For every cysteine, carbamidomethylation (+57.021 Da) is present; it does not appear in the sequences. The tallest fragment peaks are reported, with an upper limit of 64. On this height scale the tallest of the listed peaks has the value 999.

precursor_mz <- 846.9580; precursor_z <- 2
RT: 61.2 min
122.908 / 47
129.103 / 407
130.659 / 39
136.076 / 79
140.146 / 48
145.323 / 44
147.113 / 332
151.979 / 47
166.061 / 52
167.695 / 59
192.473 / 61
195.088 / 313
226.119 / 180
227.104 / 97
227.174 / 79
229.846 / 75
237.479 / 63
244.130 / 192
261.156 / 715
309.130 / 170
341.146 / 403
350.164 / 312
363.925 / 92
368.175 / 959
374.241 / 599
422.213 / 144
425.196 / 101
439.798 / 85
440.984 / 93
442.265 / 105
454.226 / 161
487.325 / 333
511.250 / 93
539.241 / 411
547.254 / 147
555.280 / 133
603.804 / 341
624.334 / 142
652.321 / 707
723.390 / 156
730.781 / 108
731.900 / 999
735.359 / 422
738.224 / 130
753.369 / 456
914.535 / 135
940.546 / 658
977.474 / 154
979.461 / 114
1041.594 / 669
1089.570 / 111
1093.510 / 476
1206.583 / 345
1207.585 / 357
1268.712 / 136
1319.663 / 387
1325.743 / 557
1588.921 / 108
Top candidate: MVHGNITPENIILNK
Estimated probability: 99%
Molecular formula: C74H125N21O22S
Calculated monoisotopic mass: 1691.9029 Da
Mass error: -0.8 ppm
Bond coverage: 12 of 14
Species: Homo sapiens
Order not shown by the fragments: M1-V2, P8-E9
What each peak is: 147.113 (y1+), 261.156 (y2+), 374.241 (y3+), 487.325 (y4+), 940.546 (y8+), 1041.594 (y9+), 1268.712 (y11+), 1325.743 (y12+), 731.900 (y13++), 368.175 (b3+), 425.196 (b4+), 539.241 (b5+), 652.321 (b6+), 753.369 (b7+), 979.461 (b9+), 1093.510 (b10+), 547.254 (b10++), 1206.583 (b11+), 603.804 (b11++), 1319.663 (b12+), 129.103 (y1-H2O+), 244.130 (y2-NH3+), 723.390 (y13-NH3++), 350.164 (b3-H2O+), 735.359 (b7-H2O+), 195.088 (int. HG), 227.104 (int. PE), 227.174 (int. II), 309.130 (int. HGN), 341.146 (int. PEN), 422.213 (int. HGNI), 454.226 (int. PENI), 1207.585 (b11+ iso1)

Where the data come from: Organism: Homo sapiens. Sample details: material: cells; extract: EGFR immunoprecipitate; method: AP-MS, Q Exactive. Protein cleavage by trypsin. Note that fragmentation was by HCD.